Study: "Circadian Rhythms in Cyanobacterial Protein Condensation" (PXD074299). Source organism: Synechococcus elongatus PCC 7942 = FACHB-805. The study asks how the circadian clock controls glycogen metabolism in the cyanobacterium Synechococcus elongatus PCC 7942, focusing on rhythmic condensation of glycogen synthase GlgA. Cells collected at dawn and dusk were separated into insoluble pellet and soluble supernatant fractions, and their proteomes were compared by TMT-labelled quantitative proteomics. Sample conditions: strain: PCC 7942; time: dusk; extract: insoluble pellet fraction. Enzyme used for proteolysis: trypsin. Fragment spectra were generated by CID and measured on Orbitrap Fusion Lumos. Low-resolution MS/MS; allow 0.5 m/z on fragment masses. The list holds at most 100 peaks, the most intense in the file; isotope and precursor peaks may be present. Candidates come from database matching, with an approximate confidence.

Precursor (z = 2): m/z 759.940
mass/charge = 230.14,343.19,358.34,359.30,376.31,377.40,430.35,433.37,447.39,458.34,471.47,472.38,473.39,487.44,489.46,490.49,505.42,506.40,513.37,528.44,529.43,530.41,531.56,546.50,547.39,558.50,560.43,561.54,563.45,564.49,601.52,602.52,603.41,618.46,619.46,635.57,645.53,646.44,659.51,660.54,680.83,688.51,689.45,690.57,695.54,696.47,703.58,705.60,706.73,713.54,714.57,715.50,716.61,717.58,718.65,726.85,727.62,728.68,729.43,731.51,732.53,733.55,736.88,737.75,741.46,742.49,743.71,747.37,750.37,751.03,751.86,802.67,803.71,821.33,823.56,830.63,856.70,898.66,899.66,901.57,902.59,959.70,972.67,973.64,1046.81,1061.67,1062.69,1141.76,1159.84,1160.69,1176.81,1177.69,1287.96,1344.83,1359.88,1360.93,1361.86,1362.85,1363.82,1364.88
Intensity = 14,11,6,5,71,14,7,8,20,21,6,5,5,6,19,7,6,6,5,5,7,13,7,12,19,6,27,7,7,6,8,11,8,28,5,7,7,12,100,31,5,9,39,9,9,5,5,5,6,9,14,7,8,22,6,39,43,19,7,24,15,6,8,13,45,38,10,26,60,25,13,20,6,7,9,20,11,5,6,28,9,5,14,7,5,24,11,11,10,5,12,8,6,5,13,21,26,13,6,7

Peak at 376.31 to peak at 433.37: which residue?
Between the peaks lies a gap of 57.06, matching glycine (G), for which the residue mass is 57.02.

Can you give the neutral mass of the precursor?
1517.865 Da, the result of (m/z minus 1.00728) times 2.

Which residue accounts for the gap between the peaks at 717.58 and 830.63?
The peaks are 113.05 apart, matching leucine or isoleucine (L/I) with residue mass 113.08.

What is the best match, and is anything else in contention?
1) [TMT6plex]-IDC[Carbamidomethyl]VIAAGGGK[TMT6plex] [very high, 99%]

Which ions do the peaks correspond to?
376.31 is y1, 689.45 is y6, 618.46 is y5 or b3, 901.57 is b6 or y8, 751.03 is p-H2O++, 1061.67 is y9, 717.58 is b4, 458.34 is b2, 802.67 is y7, 830.63 is b5, 547.39 is y4, 377.40 is y1 isotope, 972.67 is b7, 530.41 is y4-NH3, 1176.81 is y10, 343.19 is b1, 1062.69 is y9 isotope, 690.57 is y6 isotope, 1177.69 is y10 isotope, 433.37 is y2, 973.64 is b7 isotope, 529.43 is y4-H2O, 430.35 is a2, 718.65 is b4 isotope, 358.34 is y1-H2O, 803.71 is y7 isotope

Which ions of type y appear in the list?
y1, y2, y4, y6, y7, y9 and y10.

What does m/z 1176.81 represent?
Ion: y10. m/z: 1176.81. Corresponds to the last 10 residues (DCVIAAGGGK), charge 1+.

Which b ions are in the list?
b1, b2, b4, b5 and b7.